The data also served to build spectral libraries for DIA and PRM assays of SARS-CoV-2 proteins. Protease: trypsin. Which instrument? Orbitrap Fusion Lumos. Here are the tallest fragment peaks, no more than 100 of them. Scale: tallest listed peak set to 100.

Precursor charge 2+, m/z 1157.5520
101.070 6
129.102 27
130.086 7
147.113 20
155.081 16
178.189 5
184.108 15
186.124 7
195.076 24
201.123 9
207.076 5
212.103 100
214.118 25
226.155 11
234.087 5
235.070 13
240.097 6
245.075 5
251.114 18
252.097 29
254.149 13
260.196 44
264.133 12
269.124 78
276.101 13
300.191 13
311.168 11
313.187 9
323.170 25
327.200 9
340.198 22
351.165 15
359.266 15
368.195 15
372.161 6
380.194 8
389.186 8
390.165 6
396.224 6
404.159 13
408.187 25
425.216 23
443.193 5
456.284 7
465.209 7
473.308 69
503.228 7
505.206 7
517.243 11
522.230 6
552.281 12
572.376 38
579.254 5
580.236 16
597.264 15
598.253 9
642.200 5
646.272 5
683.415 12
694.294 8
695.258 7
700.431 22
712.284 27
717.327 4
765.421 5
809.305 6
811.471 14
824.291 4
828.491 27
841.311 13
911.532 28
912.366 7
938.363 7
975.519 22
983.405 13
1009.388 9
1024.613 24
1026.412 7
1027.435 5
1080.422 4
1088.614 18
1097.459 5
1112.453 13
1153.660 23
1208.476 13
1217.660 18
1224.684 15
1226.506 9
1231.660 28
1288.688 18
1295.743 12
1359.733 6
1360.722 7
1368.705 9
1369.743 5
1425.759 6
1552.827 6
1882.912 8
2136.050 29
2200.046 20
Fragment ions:
  147.113 y1 +K
  260.196 y2 +L
  359.266 y3 +V
  473.308 y4 +N
  572.376 y5 +V
  700.431 y6 +Q
  828.491 y7 +Q
  975.519 y8 +M(ox)
  1088.614 y9 +L
  1217.660 y10 +E
  1288.688 y11 +A
  1359.733 y12 +A
  2200.046 y21
  212.103 b2 +NP
  269.124 b3 +G
  368.195 b4 +V
  425.216 b5 +G
  1026.412 b11
  1097.459 b12 +A
  1226.506 b13 +E
  129.102 y1-H2O
  130.086 y1-NH3
  456.284 y4-NH3
  683.415 y6-NH3
  811.471 y7-NH3
  911.532 y8-CH4SO
  1024.613 y9-CH4SO
  1153.660 y10-CH4SO
  1882.912 y18-CH4SO
  2136.050 y21-CH4SO
  195.076 b2-NH3
  251.114 b3-H2O
  252.097 b3-NH3
  351.165 b4-NH3
  408.187 b5-NH3
  522.230 b6-NH3
  579.254 b7-NH3
  809.305 b9-NH3
  938.363 b10-NH3
  1009.388 b11-NH3
  1080.422 b12-NH3
  1208.476 b13-H2O
  184.108 a2
  340.198 a4
  155.081 int. PG
  186.124 int. VN-CO
  214.118 int. VN
  245.075 int. DE
  254.149 int. PGV
  276.101 int. M(ox)Q
  311.168 int. PGVG
  313.187 int. VNV
  327.200 int. NVL
  389.186 int. LM(ox)Q
  404.159 int. M(ox)QQ
  503.228 int. M(ox)QQV
  517.243 int. LM(ox)QQ
  101.070 imm. Q
Hits: {"NPGVGNGDDEAAELM(ox)QQVNVLK": "very strong"}
Modified residues: oxidation on M15
Elemental formula: C95H156N28O37S
Calculated mass: 2313.0907 Da
Precursor mass error: -0.5 ppm
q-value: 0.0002
Neutral mass: 2313.089 Da